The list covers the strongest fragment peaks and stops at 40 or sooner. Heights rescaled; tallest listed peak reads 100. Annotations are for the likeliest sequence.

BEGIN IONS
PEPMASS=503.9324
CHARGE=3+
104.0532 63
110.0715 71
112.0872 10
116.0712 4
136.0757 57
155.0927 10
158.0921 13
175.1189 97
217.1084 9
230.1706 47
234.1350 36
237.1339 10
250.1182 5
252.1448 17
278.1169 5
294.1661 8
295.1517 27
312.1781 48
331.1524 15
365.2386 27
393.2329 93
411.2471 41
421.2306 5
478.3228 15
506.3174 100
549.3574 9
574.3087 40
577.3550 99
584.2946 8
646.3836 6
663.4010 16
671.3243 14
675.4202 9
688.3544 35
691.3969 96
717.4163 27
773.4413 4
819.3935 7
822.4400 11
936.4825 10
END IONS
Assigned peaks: y1 +R (175.1189), y2 +H (312.1781), y3 +V (411.2471), y4 +Y (574.3087), y5 +N (688.3544), y6 +M (819.3935), b1 +[TMT6plex]-Y (393.2329), b2 +L (506.3174), b3 +A (577.3550), b4 +N (691.3969), b5 +M (822.4400), b6 +N (936.4825), y1-NH3 (158.0921), y2-H2O (294.1661), y2-NH3 (295.1517), y5-NH3 (671.3243), a1 (365.2386), a2 (478.3228), a3 (549.3574), a4 (663.4010), internal VH (237.1339), immonium M (104.0532), immonium H (110.0715), immonium R-NH3 (112.0872), immonium Y (136.0757), tag ion (230.1706)
Matches:
#1 [TMT6plex]-YLANMNYVHR	0.99
Mods: a TMT 6/10/11-plex tag on the N-terminus; Elemental formula: C65[13C]4H105N18[15N]O17S; Theoretical neutral mass: 1508.7761 Da; Precursor error: -0.5 ppm; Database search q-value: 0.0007; Protein: Ephrin type-A receptor 2 (EPHA2, P29317); Taxon: Homo sapiens; Precursor neutral mass: 1508.775 Da

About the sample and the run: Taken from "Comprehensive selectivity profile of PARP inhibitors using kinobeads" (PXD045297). The sample was obtained from Homo sapiens. The sample: material: lysate mix of HEK293, K-562, HepG2 cells and placenta; method: kinobeads pull-down, TMT labelled. Proteins were cut into peptides with trypsin.